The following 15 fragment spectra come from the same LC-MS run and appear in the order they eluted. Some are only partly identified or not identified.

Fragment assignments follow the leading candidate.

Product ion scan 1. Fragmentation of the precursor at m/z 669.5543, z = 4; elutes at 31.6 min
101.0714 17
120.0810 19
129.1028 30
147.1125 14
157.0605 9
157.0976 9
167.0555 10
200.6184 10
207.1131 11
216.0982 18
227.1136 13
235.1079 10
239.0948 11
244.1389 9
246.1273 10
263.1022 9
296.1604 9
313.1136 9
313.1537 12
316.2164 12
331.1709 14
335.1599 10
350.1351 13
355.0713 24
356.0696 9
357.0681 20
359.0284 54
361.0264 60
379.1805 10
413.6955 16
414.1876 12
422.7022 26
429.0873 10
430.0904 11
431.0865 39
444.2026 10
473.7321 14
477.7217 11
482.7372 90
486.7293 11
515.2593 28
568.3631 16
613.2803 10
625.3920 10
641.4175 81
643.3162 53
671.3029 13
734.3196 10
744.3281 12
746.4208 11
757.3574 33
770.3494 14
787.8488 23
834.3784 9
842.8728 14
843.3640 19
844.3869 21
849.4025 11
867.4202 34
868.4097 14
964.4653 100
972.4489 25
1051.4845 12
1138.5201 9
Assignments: 147.1125 = y1, 444.2026 = y3, 335.1599 = y5^2, 770.3494 = y6, 867.4202 = y7, 964.4653 = y8, 482.7372 = y8^2, 1051.4845 = y9, 1138.5201 = y10, 613.2803 = y11^2, 744.3281 = y13^2, 787.8488 = y14^2, 244.1389 = b2, 331.1709 = b3, 515.2593 = b5, 643.3162 = b6, 757.3574 = b7, 379.1805 = b7^2, 844.3869 = b8, 422.7022 = b8^2, 972.4489 = b9, 486.7293 = b9^2, 843.3640 = b23^3, 129.1028 = y1-H2O, 849.4025 = y7-H2O, 473.7321 = y8-H2O^2, 842.8728 = y15-H2O^2, 227.1136 = b2-NH3, 313.1537 = b6-H2O^2, 413.6955 = b8-H2O^2, 414.1876 = b8-NH3^2, 477.7217 = b9-H2O^2, 207.1131 = SF-CO internal, 216.0982 = SQ internal, 235.1079 = SF internal, 263.1022 = FD internal, 296.1604 = PPT internal, 350.1351 = SFD internal, 101.0714 = imm. Q, 120.0810 = imm. F
Possible sequences:
  SRSPSQNSQQSFDSSSPPTPQC[Carbamidomethyl]HK selected as M+1 (very strong)
Species: Homo sapiens; Measured neutral mass: 2674.188 Da (M+1 peak)

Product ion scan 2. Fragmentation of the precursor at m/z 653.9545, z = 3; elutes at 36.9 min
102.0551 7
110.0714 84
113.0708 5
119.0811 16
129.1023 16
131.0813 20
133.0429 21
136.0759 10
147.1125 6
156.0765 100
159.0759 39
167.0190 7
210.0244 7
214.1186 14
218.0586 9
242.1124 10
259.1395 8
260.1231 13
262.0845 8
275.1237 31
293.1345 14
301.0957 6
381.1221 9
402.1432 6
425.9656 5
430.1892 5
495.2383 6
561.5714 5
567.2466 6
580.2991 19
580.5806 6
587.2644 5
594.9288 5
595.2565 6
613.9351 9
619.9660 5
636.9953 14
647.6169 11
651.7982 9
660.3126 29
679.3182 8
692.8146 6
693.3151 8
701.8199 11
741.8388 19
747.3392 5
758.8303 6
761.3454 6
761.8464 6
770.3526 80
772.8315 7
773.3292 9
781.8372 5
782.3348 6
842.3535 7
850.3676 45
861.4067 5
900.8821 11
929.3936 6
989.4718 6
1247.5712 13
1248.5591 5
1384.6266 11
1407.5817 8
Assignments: 156.0765 = y1, 293.1345 = y2, 430.1892 = y3, 861.4067 = y6, 989.4718 = y7, 495.2383 = y7^2, 580.2991 = y9^2, 660.3126 = y10^2, 741.8388 = y11^2, 770.3526 = y12^2, 850.3676 = y13^2, 567.2466 = y13^3, 900.8821 = y14^2, 929.3936 = y15^2, 159.0759 = b2, 260.1231 = b3, 275.1237 = y2-H2O, 651.7982 = y10-NH3^2, 761.8464 = y12-NH3^2, 242.1124 = b3-H2O, 402.1432 = b4-H2O, 131.0813 = a2, 647.6169 = precursor-H2O^3, 218.0586 = C[Carbamidomethyl]G internal, 262.0845 = TC[Carbamidomethyl] internal, 381.1221 = C[Carbamidomethyl]GY internal, 110.0714 = imm. H, 133.0429 = imm. C(cam), 136.0759 = imm. Y
Possible sequences:
  TGTC[Carbamidomethyl]GYC[Carbamidomethyl]GLQFRQHHH selected as M+1 (very strong)
Species: Homo sapiens; Measured neutral mass: 1958.842 Da (M+1 peak)

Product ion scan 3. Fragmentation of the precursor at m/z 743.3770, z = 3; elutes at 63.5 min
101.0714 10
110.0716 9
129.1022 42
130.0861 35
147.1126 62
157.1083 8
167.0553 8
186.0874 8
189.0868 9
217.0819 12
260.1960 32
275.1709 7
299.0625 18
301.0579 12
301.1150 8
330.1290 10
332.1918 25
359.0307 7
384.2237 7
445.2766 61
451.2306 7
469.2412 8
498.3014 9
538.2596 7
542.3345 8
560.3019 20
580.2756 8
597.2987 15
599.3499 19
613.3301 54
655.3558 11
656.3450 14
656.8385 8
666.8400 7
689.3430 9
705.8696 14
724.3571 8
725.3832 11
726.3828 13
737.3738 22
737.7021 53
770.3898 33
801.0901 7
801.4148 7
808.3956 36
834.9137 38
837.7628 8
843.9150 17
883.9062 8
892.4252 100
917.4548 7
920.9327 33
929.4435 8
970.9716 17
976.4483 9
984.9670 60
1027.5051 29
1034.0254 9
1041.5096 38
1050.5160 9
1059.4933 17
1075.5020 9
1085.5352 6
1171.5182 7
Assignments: 147.1126 = y1, 260.1960 = y2, 445.2766 = y4, 560.3019 = y5, 689.3430 = y6, 917.4548 = y8, 808.3956 = y14^2, 498.3014 = b4, 613.3301 = b5, 705.8696 = b12^2, 770.3898 = b13^2, 834.9137 = b14^2, 892.4252 = b15^2, 920.9327 = b16^2, 984.9670 = b17^2, 1041.5096 = b18^2, 129.1022 = y1-H2O, 130.0861 = y1-NH3, 970.9716 = y17-H2O^2, 1027.5051 = y18-H2O^2, 883.9062 = b15-NH3^2, 976.4483 = b17-NH3^2, 737.3738 = precursor-H2O^3, 737.7021 = precursor-NH3^3, 186.0874 = GQ internal, 301.1150 = N[Deamidated]GQ internal, 101.0714 = imm. Q
Possible sequences:
  RIVEN[Deamidated]GQERVEVEEDGQLK (very strong)
Precursor mass error: +0.5 ppm; Measured neutral mass: 2227.109 Da

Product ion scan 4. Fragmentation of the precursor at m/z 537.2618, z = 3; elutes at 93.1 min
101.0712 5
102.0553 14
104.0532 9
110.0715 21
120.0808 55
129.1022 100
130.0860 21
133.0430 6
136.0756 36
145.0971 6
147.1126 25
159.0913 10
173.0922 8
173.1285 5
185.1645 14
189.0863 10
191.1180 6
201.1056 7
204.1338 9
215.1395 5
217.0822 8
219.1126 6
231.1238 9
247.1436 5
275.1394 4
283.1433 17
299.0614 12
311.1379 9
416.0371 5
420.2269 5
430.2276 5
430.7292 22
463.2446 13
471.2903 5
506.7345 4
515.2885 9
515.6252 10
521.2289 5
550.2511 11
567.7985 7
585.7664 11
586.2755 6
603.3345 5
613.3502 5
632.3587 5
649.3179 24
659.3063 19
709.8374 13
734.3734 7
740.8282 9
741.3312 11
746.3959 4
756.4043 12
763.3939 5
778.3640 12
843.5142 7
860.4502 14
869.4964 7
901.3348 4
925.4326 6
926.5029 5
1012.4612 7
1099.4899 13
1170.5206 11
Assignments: 147.1126 = y1, 463.2446 = y3, 649.3179 = y4, 778.3640 = y5, 925.4326 = y6, 1012.4612 = y7, 506.7345 = y7^2, 1099.4899 = y8, 550.2511 = y8^2, 1170.5206 = y9, 585.7664 = y9^2, 659.3063 = y10^2, 740.8282 = y11^2, 129.1022 = y1-H2O, 130.0860 = y1-NH3, 275.1394 = b2-NH3, 102.0553 = imm. E, 120.0808 = imm. F, 133.0430 = imm. C(cam), 136.0756 = imm. Y, 159.0913 = imm. W, 741.3312 = y11^2 isotope
Possible sequences:
  KYFASSFEWC[Carbamidomethyl]RK selected as M+1 (very strong)
Species: Homo sapiens; Measured neutral mass: 1608.764 Da (M+1 peak)

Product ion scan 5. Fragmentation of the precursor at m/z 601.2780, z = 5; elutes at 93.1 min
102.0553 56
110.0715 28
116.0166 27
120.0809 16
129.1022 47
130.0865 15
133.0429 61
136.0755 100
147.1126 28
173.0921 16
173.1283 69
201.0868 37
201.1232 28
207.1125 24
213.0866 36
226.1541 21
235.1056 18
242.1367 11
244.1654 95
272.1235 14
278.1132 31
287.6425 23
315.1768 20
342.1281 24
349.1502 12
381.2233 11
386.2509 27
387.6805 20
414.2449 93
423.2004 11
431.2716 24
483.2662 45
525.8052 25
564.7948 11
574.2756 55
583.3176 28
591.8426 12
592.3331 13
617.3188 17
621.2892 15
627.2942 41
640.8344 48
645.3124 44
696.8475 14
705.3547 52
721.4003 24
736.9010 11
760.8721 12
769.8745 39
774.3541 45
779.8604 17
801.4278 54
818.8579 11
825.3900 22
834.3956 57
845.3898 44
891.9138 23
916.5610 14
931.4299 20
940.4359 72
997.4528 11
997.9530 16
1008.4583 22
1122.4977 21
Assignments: 147.1126 = y1, 244.1654 = y2, 381.2233 = y3, 525.8052 = y9^2, 583.3176 = y10^2, 640.8344 = y11^2, 705.3547 = y12^2, 769.8745 = y13^2, 834.3956 = y14^2, 891.9138 = y15^2, 940.4359 = y16^2, 627.2942 = y16^3, 997.4528 = y17^2, 315.1768 = b3, 414.2449 = b4, 574.2756 = b5, 287.6425 = b5^2, 645.3124 = b6, 774.3541 = b7, 387.6805 = b7^2, 845.3898 = b8, 423.2004 = b8^2, 1008.4583 = b9, 1122.4977 = b10, 129.1022 = y1-H2O, 130.0865 = y1-NH3, 226.1541 = y2-H2O, 760.8721 = y13-H2O^2, 825.3900 = y14-H2O^2, 931.4299 = y16-H2O^2, 386.2509 = a4, 617.3188 = a6, 173.0921 = AE-CO internal, 201.0868 = AE internal, 207.1125 = AY-CO internal, 213.0866 = PD internal, 235.1056 = AY internal, 272.1235 = AEA internal, 278.1132 = YN internal, 342.1281 = PDE internal, 349.1502 = AYN internal, 102.0553 = imm. E, 110.0715 = imm. H, 133.0429 = imm. C(cam), 136.0755 = imm. Y, 997.9530 = y17^2 isotope
Possible sequences:
  RASVC[Carbamidomethyl]AEAYNPDEEEDDAESRIIHPK selected as M+1 (very strong)
Species: Homo sapiens; Measured neutral mass: 3001.354 Da (M+1 peak)

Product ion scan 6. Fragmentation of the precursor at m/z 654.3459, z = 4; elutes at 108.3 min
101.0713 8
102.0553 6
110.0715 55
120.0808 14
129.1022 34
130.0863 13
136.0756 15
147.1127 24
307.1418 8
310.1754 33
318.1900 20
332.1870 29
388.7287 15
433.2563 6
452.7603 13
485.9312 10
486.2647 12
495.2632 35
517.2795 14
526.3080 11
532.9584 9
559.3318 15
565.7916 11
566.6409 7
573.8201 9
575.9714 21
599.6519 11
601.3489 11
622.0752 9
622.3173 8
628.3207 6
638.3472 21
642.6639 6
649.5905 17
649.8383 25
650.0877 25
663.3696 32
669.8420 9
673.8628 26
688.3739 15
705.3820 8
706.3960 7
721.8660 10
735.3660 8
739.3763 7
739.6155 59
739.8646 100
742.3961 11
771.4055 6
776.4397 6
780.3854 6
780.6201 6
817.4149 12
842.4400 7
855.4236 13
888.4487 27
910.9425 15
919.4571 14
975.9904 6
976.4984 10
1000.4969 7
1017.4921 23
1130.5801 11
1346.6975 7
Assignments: 147.1127 = y1, 559.3318 = y5, 688.3739 = y6, 817.4149 = y7, 888.4487 = y8, 1017.4921 = y9, 1130.5801 = y10, 565.7916 = y10^2, 669.8420 = y12^2, 855.4236 = y15^2, 919.4571 = y16^2, 975.9904 = y17^2, 739.3763 = y19^3, 526.3080 = b4, 663.3696 = b5, 332.1870 = b5^2, 776.4397 = b6, 388.7287 = b6^2, 452.7603 = b7^2, 517.2795 = b8^2, 573.8201 = b9^2, 638.3472 = b10^2, 1346.6975 = b11, 673.8628 = b11^2, 742.3961 = b12^2, 495.2632 = b12^3, 532.9584 = b13^3, 575.9714 = b14^3, 599.6519 = b15^3, 642.6639 = b16^3, 129.1022 = y1-H2O, 130.0863 = y1-NH3, 910.9425 = y16-NH3^2, 649.5905 = precursor-H2O^4, 649.8383 = precursor-NH3^4, 101.0713 = imm. Q, 102.0553 = imm. E, 110.0715 = imm. H, 650.0877 = precursor-NH3^4 isotope, 976.4984 = y17^2 isotope
Possible sequences:
  RLQQHIQELEAHLEAEEGARQK selected as M+1 (very strong)
Species: Homo sapiens; Measured neutral mass: 2613.354 Da (M+1 peak)

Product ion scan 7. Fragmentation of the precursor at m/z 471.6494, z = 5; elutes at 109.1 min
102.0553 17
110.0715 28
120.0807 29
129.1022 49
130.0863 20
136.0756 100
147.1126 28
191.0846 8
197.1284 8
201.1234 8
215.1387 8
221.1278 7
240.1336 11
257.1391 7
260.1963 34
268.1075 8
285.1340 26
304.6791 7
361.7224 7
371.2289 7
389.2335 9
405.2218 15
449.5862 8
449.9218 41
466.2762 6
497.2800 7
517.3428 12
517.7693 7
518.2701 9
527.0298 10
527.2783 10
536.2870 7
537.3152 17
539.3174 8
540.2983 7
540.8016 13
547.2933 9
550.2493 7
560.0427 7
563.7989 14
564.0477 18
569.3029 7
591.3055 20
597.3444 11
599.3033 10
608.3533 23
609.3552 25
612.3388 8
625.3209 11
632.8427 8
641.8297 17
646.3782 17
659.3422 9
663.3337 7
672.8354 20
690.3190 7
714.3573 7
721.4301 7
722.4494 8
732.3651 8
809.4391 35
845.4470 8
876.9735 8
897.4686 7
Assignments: 147.1126 = y1, 260.1963 = y2, 389.2335 = y3, 517.3428 = y4, 646.3782 = y5, 809.4391 = y6, 405.2218 = y6^2, 536.2870 = y8^2, 547.2933 = y13^3, 876.9735 = y14^2, 714.3573 = b6, 540.8016 = b9^2, 641.8297 = b11^2, 129.1022 = y1-H2O, 130.0863 = y1-NH3, 371.2289 = y3-H2O, 527.2783 = y8-H2O^2, 221.1278 = a2, 257.1391 = FH-CO internal, 285.1340 = FH internal, 550.2493 = YEKE internal, 102.0553 = imm. E, 110.0715 = imm. H, 120.0807 = imm. F, 136.0756 = imm. Y
Possible sequences:
  TFHSQLLRPSDYVYEKEIK selected as M+1 (very strong)
Species: Homo sapiens; Measured neutral mass: 2353.211 Da (M+1 peak)

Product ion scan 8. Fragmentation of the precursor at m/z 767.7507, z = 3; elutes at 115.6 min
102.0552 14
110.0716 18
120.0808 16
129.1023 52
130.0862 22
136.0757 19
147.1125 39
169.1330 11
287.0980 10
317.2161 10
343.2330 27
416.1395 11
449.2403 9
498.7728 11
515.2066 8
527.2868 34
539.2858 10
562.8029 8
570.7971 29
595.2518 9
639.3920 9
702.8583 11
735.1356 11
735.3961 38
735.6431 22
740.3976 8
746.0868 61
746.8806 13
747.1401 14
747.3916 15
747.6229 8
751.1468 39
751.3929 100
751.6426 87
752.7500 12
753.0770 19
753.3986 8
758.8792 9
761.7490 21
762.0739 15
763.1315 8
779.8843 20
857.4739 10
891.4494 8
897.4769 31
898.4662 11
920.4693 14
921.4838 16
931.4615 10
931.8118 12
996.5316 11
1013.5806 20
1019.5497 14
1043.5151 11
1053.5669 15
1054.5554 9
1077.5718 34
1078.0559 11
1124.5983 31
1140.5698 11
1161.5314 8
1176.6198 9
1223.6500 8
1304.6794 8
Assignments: 147.1125 = y1, 921.4838 = y7, 1077.5718 = y9, 539.2858 = y9^2, 1176.6198 = y10, 1304.6794 = y12, 639.3920 = b5, 897.4769 = b7, 449.2403 = b7^2, 996.5316 = b8, 498.7728 = b8^2, 1053.5669 = b9, 527.2868 = b9^2, 1124.5983 = b10, 562.8029 = b10^2, 1223.6500 = b11, 129.1023 = y1-H2O, 130.0862 = y1-NH3, 857.4739 = y7-CH4SO, 751.3929 = b6-NH3, 761.7490 = precursor-NH3^3, 102.0552 = imm. E
Possible sequences:
  RQLLQEEVGAVGVETM[Oxidation]RQLK selected as M+1 (strong)
Species: Homo sapiens; Measured neutral mass: 2300.230 Da (M+1 peak)

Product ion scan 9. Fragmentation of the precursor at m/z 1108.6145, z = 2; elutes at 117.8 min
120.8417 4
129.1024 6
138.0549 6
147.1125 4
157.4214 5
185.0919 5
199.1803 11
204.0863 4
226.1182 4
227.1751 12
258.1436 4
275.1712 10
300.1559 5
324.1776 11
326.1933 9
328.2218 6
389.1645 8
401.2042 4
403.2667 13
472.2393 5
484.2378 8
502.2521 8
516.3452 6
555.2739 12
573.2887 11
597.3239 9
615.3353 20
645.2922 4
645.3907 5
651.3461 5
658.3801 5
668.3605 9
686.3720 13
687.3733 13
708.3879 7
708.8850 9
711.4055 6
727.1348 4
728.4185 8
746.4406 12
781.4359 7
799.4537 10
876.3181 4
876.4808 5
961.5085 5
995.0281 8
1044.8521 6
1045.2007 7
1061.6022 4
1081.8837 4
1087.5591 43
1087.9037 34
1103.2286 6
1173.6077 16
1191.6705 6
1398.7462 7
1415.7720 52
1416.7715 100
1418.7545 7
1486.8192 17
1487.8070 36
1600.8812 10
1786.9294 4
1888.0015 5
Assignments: 147.1125 = y1, 275.1712 = y2, 403.2667 = y3, 516.3452 = y4, 645.3907 = y5, 746.4406 = y6, 1415.7720 = y12, 708.3879 = y12^2, 1486.8192 = y13, 227.1751 = b2, 328.2218 = b3, 615.3353 = b6, 728.4185 = b7, 799.4537 = b8, 129.1024 = y1-H2O, 258.1436 = y2-NH3, 651.3461 = y11-NH3^2, 1398.7462 = y12-NH3, 597.3239 = b6-H2O, 781.4359 = b8-H2O, 199.1803 = a2, 300.1559 = GEL internal, 389.1645 = TTGE internal, 401.2042 = TGEL internal, 708.8850 = y12^2 isotope, 1416.7715 = y12 isotope
Possible sequences:
  IITTGELAPQETTITEIKQK selected as M+2 (moderate)
  IITTGELAPQ[Deamidated]ETTITEIKQK selected as M+1 (very weak)
Either deamidation, or the instrument picked a heavier isotope.
Species: Homo sapiens; Measured neutral mass: 2215.214 Da (M+2 peak)

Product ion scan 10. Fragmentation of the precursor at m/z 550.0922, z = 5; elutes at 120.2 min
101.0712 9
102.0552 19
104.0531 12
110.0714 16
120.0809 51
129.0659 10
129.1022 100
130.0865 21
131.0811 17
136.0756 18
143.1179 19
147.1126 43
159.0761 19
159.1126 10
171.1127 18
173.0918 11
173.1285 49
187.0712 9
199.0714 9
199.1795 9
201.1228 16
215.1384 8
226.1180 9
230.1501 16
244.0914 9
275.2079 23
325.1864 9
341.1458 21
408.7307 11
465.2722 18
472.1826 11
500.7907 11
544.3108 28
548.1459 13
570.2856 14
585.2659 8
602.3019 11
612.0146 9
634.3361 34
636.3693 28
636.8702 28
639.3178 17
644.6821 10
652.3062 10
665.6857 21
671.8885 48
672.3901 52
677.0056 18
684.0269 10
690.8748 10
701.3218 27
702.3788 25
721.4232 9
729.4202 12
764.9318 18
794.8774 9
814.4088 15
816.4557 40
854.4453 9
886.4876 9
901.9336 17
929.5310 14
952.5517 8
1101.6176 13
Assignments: 147.1126 = y1, 275.2079 = y2, 544.3108 = y5, 729.4202 = y7, 816.4557 = y8, 408.7307 = y8^2, 929.5310 = y9, 465.2722 = y9^2, 500.7907 = y10^2, 1101.6176 = y11, 636.3693 = y13^2, 671.8885 = y14^2, 721.4232 = y15^2, 764.9318 = y16^2, 886.4876 = y19^2, 230.1501 = b2, 570.2856 = b5, 701.3218 = b6, 814.4088 = b7, 129.1022 = y1-H2O, 130.0865 = y1-NH3, 244.0914 = GGE internal, 341.1458 = PQD internal, 472.1826 = PQDM internal, 585.2659 = PQDMI internal, 101.0712 = imm. Q, 102.0552 = imm. E, 104.0531 = imm. M, 636.8702 = y13^2 isotope, 672.3901 = y14^2 isotope
Possible sequences:
  TKPQDMISAGGESVAGITAISGKPGDKK selected as M+3 (very strong)
Species: Homo sapiens; Measured neutral mass: 2745.425 Da (M+3 peak)

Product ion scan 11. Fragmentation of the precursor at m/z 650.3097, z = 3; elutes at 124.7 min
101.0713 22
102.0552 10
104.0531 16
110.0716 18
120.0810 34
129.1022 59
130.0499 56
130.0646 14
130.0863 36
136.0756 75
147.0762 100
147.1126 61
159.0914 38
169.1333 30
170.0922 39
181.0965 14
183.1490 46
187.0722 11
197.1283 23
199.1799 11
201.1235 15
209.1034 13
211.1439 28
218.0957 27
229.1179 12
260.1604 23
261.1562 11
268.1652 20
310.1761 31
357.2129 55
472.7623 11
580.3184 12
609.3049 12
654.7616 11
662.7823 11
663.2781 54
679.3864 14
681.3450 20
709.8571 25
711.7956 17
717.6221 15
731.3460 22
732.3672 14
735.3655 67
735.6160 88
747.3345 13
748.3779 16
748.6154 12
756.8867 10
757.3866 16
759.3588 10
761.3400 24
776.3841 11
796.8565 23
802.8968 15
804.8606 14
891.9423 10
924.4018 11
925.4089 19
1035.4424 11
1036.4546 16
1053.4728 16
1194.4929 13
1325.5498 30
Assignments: 147.0762 = y1, 260.1604 = y2, 357.2129 = y3, 1325.5498 = b11, 663.2781 = b11^2, 761.3400 = b13^2, 796.8565 = b14^2, 130.0499 = y1-NH3, 654.7616 = b11-NH3^2, 268.1652 = APV internal, 101.0713 = imm. Q, 110.0716 = imm. H, 120.0810 = imm. F, 159.0914 = imm. W
Possible sequences:
  WQN[Deamidated]VHFHC[Carbamidomethyl]SGAPVAPLQ (moderate)
  WQ[Deamidated]NVHFHC[Carbamidomethyl]SGAPVAPLQ (very weak)
Localization is not certain.
Measured neutral mass: 1947.907 Da

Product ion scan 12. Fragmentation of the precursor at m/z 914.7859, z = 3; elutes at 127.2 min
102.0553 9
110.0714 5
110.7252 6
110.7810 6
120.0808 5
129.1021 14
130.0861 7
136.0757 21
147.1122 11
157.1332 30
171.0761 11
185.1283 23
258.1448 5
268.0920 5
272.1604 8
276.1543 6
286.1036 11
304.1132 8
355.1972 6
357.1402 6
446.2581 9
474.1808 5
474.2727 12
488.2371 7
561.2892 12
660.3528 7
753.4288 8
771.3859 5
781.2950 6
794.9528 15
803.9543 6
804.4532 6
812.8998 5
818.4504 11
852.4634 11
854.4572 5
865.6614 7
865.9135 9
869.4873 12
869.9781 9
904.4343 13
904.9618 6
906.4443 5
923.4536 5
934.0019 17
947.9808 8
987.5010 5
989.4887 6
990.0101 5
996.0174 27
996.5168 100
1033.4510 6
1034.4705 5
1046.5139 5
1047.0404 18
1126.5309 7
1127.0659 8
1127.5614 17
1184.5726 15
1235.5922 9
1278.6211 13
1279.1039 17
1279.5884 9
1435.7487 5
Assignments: 147.1122 = y1, 474.2727 = y4, 852.4634 = y8, 996.0174 = y19^2, 185.1283 = b2, 272.1604 = b3, 488.2371 = b5, 129.1021 = y1-H2O, 130.0861 = y1-NH3, 987.5010 = y19-NH3^2, 355.1972 = b4-H2O, 157.1332 = a2, 286.1036 = STD-H2O internal, 304.1132 = STD internal, 357.1402 = PSGD internal, 102.0553 = imm. E, 996.5168 = y19^2 isotope
Possible sequences:
  ALSTDC[Carbamidomethyl]TPSGDLSPLSREPPPSPMVK selected as M+3 (strong)
Species: Homo sapiens; Measured neutral mass: 2741.336 Da (M+3 peak)

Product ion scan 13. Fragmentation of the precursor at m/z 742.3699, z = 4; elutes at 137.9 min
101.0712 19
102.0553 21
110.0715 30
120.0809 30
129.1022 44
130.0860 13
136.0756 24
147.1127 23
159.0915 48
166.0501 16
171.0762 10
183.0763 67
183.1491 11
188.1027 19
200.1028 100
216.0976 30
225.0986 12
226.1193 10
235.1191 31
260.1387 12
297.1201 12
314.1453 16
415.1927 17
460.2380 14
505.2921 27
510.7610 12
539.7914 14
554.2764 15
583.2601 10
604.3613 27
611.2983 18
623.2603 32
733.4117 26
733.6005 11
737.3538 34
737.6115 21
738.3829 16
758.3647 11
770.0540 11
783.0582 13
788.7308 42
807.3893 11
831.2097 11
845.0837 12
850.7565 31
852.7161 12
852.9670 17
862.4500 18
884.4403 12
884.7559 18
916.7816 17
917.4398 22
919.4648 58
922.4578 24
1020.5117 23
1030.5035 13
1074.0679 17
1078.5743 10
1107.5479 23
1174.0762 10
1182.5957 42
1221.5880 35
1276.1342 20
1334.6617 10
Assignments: 147.1127 = y1, 505.2921 = y4, 604.3613 = y5, 733.4117 = y6, 862.4500 = y7, 919.4648 = y8, 460.2380 = y8^2, 1020.5117 = y9, 510.7610 = y9^2, 1107.5479 = y10, 554.2764 = y10^2, 1221.5880 = y11, 611.2983 = y11^2, 1334.6617 = y12, 1074.0679 = y20^2, 1182.5957 = y22^2, 788.7308 = y22^3, 850.7565 = y23^3, 884.4403 = y24^3, 922.4578 = y25^3, 200.1028 = b2, 314.1453 = b3, 415.1927 = b4, 129.1022 = y1-H2O, 130.0860 = y1-NH3, 1174.0762 = y22-NH3^2, 183.0763 = b2-NH3, 297.1201 = b3-NH3, 583.2601 = b5-H2O, 737.6115 = precursor-NH3^4, 188.1027 = NT-CO internal, 216.0976 = NT internal, 101.0712 = imm. Q, 102.0553 = imm. E, 159.0915 = imm. W
Possible sequences:
  AQNTWGC[Carbamidomethyl]GNSLRTALINSTGEEVAMRK selected as M+2 (very strong)
Species: Homo sapiens; Measured neutral mass: 2965.450 Da (M+2 peak)

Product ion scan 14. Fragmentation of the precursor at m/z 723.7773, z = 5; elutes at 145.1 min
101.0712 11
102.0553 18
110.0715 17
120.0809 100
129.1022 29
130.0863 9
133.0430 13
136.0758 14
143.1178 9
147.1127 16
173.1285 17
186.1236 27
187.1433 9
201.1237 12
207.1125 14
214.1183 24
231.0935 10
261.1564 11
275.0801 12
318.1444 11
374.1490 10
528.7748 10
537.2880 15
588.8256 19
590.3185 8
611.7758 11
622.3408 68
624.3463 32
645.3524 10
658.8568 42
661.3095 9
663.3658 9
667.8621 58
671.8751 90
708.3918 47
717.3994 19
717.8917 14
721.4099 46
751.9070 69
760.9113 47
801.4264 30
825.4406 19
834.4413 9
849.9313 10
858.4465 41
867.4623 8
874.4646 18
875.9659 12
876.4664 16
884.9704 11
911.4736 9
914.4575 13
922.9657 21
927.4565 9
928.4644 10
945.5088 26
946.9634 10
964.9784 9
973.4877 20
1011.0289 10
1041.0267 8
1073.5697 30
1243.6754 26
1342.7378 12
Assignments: 147.1127 = y1, 261.1564 = y2, 945.5088 = y8, 1073.5697 = y9, 537.2880 = y9^2, 1243.6754 = y11, 1342.7378 = y12, 671.8751 = y12^2, 721.4099 = y13^2, 801.4264 = y14^2, 858.4465 = y15^2, 922.9657 = y16^2, 973.4877 = y17^2, 214.1183 = b2, 588.8256 = b11^2, 624.3463 = b12^2, 667.8621 = b13^2, 717.3994 = b14^2, 760.9113 = b15^2, 834.4413 = b16^2, 884.9704 = b17^2, 590.3185 = b17^3, 129.1022 = y1-H2O, 130.0863 = y1-NH3, 528.7748 = y9-NH3^2, 663.3658 = y12-NH3^2, 849.9313 = y15-NH3^2, 914.4575 = y16-NH3^2, 964.9784 = y17-NH3^2, 658.8568 = b13-H2O^2, 708.3918 = b14-H2O^2, 751.9070 = b15-H2O^2, 825.4406 = b16-H2O^2, 875.9659 = b17-H2O^2, 186.1236 = a2, 275.0801 = NC[Carbamidomethyl] internal, 374.1490 = NC[Carbamidomethyl]V internal, 101.0712 = imm. Q, 102.0553 = imm. E, 110.0715 = imm. H, 120.0809 = imm. F, 133.0430 = imm. C(cam), 876.4664 = b17-H2O^2 isotope
Possible sequences:
  NVLHSARLLGDASVSFTENC[Carbamidomethyl]VVGIQANTERINK selected as M+2 (very strong)
Species: Homo sapiens; Measured neutral mass: 3613.850 Da (M+2 peak)

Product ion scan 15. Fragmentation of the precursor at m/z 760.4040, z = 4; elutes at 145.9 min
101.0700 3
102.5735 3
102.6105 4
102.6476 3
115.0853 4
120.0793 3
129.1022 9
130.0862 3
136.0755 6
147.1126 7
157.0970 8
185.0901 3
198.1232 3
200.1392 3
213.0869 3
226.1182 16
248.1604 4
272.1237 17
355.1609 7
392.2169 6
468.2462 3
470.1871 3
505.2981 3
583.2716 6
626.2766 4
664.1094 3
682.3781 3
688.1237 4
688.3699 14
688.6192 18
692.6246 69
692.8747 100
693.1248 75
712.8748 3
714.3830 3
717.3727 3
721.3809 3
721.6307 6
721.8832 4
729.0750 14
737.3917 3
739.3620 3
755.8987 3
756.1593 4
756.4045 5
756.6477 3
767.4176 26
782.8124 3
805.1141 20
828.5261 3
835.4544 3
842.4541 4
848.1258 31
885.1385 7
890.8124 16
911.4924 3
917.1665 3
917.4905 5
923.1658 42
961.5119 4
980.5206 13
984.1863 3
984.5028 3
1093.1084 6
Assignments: 147.1126 = y1, 248.1604 = y2, 392.2169 = y4, 505.2981 = y5, 828.5261 = y8, 1093.1084 = y20^2, 729.0750 = y20^3, 767.4176 = y21^3, 805.1141 = y22^3, 848.1258 = y23^3, 890.8124 = y24^3, 923.1658 = y25^3, 692.6246 = y25^4, 961.5119 = y26^3, 721.3809 = y26^4, 980.5206 = y27^3, 157.0970 = b2, 272.1237 = b3, 626.2766 = b6, 739.3620 = b7, 130.0862 = y1-NH3, 835.4544 = y15-NH3^2, 129.1022 = a2, 755.8987 = precursor-H2O^4, 355.1609 = PQE internal, 468.2462 = PQEL internal, 470.1871 = DPQE internal, 583.2716 = PQELN[Deamidated] internal, 101.0700 = imm. Q, 692.8747 = y25^4 isotope, 693.1248 = y25^4 2nd isotope, 721.6307 = y26^4 isotope, 721.8832 = y26^4 2nd isotope
Possible sequences:
  VGDPQELN[Deamidated]GITRALC[Carbamidomethyl]ATRQEPLLIGSTK (strong)
Precursor mass error: +0.1 ppm; Species: Homo sapiens; Measured neutral mass: 3037.587 Da

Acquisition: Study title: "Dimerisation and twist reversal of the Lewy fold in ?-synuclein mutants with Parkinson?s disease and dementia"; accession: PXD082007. Material from Homo sapiens was analysed. Recorded for this sample: material: brain; extract: sarkosyl-insoluble fraction; clinical group: Parkinson's disease; method: label-free LC-MS/MS, Q Exactive Plus. Proteins were proteolysed with trypsin. Acquired with HCD fragmentation.